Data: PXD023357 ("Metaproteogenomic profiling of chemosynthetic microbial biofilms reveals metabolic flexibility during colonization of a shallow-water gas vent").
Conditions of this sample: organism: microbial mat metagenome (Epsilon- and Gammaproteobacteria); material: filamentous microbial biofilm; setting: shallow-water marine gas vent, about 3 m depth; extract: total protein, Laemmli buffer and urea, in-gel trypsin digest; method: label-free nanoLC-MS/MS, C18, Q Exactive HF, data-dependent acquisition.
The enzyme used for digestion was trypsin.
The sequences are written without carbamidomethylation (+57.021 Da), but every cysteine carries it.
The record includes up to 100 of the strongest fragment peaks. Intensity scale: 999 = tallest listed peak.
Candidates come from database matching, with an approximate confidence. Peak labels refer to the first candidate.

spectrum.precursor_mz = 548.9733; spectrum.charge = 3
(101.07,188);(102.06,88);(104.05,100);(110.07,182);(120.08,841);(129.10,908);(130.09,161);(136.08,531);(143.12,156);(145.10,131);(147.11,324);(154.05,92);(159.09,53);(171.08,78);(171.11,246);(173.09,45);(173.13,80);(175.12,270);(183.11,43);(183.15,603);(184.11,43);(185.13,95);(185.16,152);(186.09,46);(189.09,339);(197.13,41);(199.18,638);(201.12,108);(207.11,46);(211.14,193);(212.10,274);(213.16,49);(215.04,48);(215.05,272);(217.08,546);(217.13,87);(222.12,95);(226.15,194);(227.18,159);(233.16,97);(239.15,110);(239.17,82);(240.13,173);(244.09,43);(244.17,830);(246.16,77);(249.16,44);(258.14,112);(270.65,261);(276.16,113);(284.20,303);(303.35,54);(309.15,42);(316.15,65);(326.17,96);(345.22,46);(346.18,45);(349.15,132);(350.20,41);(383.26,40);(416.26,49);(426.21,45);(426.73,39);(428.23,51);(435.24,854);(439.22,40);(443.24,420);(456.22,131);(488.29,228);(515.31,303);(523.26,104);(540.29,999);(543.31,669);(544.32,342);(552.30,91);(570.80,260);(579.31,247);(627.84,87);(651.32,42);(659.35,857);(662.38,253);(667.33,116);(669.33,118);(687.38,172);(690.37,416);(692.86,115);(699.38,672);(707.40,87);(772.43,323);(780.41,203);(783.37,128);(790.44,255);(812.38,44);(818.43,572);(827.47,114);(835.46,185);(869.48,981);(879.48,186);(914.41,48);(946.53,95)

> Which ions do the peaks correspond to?
mz,ion
147.11,y1
244.17,y2
488.29,y4
699.38,y6
350.20,y6++
827.47,y7
543.31,b5
690.37,b6
818.43,b7
946.53,b8
579.31,b10++
627.84,b11++
129.10,y1-H2O
130.09,y1-NH3
226.15,y2-H2O
239.15,b2-NH3
120.08,b2-NH3++
570.80,b10-NH3++
692.86,b12-NH3++
515.31,a5
662.38,a6
790.44,a7
309.15,int PNP
456.22,int PNPF
101.07,Imm-Q
104.05,Imm-M

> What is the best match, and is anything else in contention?
RVGMVFQKPNPFPK
How sure: 0.99
Likely co-fragmented peptide: VALVYGQMNEPPGNR (3+), giving b2 171.11, y1 175.12, b3 284.20, y3 346.18, b4 383.26, y4 443.24, y5 540.29, y6 669.33, y7 783.37, y8 914.41